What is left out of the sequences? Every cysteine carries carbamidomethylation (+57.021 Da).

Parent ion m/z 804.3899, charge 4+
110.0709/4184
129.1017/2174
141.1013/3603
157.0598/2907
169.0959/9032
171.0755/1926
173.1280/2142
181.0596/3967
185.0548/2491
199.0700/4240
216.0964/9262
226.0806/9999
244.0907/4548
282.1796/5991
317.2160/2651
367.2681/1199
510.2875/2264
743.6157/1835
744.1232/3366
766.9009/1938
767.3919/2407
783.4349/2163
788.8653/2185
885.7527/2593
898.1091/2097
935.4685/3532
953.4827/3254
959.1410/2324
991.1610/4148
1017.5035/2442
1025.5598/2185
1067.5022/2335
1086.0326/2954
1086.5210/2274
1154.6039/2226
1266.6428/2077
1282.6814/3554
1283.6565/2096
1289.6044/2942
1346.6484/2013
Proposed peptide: NEPALIDQYHEGLSDHIQEELSHLEVAK (highly likely)
PTMs: none
Molecular formula: C140H216N38O49
Calculated monoisotopic mass: 3213.5578 Da
Precursor mass error: -8.5 ppm
Explained intensity: 55%
Organism: Homo sapiens
Measured neutral mass: 3213.530 Da
Order not fixed by the main ion series: N1-E2, P3-Y9, E11-D15, H16-Q18, E20-L21, S22-E25, V26-K28
Peak assignments: 317.2160: y3 | 783.4349: y7 | 1025.5598: y9 | 1154.6039: y10 | 766.9009: y13++ | 1017.5035: y18++ | 1086.0326: y19++ | 991.1610: y26+++ | 244.0907: b2 | 129.1017: y1-H2O | 226.0806: b2-H2O | 216.0964: a2 | 141.1013: int. PA-CO | 169.0959: int. PA | 282.1796: int. PAL | 510.2875: int. PALID | 110.0709: imm H

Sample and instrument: Sample: Homo sapiens. Precursors were fragmented using HCD.